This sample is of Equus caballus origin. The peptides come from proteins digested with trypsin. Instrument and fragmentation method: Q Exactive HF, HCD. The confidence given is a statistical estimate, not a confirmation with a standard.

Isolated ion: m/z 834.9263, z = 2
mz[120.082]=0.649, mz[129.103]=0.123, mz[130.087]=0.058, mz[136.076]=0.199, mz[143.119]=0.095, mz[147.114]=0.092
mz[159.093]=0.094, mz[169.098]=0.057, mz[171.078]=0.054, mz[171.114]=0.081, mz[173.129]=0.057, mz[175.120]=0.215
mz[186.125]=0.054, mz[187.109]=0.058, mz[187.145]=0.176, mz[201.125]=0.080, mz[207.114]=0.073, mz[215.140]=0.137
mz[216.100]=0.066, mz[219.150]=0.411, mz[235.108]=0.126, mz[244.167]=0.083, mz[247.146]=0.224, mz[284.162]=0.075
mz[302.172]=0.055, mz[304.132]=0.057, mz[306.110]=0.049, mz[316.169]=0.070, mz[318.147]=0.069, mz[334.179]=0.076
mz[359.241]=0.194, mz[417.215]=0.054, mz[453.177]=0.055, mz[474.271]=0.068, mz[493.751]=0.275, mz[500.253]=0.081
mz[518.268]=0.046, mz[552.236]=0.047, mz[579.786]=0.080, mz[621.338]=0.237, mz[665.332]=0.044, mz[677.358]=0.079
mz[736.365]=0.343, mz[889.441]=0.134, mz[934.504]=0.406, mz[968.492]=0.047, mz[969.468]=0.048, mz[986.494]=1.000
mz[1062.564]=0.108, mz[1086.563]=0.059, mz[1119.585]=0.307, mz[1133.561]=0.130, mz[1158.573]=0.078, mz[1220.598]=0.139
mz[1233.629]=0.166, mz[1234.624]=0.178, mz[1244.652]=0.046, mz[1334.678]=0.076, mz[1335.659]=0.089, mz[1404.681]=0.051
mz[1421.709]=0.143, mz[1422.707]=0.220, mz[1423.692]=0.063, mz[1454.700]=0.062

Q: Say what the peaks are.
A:
- imm. F, 120.082
- y1+, 175.120
- a2+, 187.145
- b2+, 215.140
- int. GSA, 216.100
- b3-H2O+, 284.162
- b3+, 302.172
- y10++, 493.751
- b5-H2O+, 518.268
- b6-H2O+, 665.332
- y7+, 677.358
- y9+, 889.441
- y10-H2O+, 968.492
- y10-NH3+, 969.468
- y10+, 986.494
- y11+, 1133.561
- y12+, 1220.598
- b14+, 1423.692
- y14+, 1454.700

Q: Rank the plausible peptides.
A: TLSFSFPPDTVSGSAR [fairly high, 90%]
Another precursor seems to contribute: VFSTNGQVVDFDAIR, 2+, precursor 834.42. Ions: b2+ 247.146, b3+ 334.179, y3+ 359.241, y4+ 474.271, y5+ 621.338, y6+ 736.365, y8+ 934.504, y9+ 1062.564, y10+ 1119.585, y11+ 1233.629, y12+ 1334.678, y13+ 1421.709